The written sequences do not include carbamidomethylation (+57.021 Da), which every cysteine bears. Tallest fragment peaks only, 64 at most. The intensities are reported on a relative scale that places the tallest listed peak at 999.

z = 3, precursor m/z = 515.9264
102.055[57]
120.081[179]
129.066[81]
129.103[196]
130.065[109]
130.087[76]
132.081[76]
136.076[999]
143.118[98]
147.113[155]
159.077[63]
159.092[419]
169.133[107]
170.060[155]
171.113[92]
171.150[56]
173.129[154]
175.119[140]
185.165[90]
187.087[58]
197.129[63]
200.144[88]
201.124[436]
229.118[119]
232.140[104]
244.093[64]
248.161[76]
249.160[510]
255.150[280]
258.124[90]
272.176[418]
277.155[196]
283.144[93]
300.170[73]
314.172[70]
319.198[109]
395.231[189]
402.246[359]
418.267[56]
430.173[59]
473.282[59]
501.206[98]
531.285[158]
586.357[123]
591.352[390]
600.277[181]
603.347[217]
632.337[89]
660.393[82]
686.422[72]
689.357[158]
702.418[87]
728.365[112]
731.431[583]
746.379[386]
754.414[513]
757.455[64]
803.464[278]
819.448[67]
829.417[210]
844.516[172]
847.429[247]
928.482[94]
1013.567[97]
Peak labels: y1 +R = 175.119, y2 +G = 232.140, y4 +GI = 402.246, y5 +E = 531.285, y6 +T = 632.337, y7 +G = 689.357, y8 +G = 746.379, y9 +T = 847.429, b2 +AG = 129.066, b3 +D = 244.093, b4 +W = 430.173, b5 +A = 501.206, b6 +V = 600.277, y8-H2O = 728.365, y9-H2O = 829.417, y10-H2O = 928.482, immonium E = 102.055, immonium W = 159.092
Rank 1: AGDWAVVTGGTEGIGR
Reliability: very strong
Mods: none
Intensity explained: 27%
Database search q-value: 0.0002
Taxon: Trypanosoma brucei

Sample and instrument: Taxonomy: Trypanosoma brucei. Experimental condition: material: cells; time: bloodstream form. Enzyme used for proteolysis: trypsin. Which instrument? Q Exactive. Processing: isotope clusters collapsed and converted to charge 1; other peaks left as measured.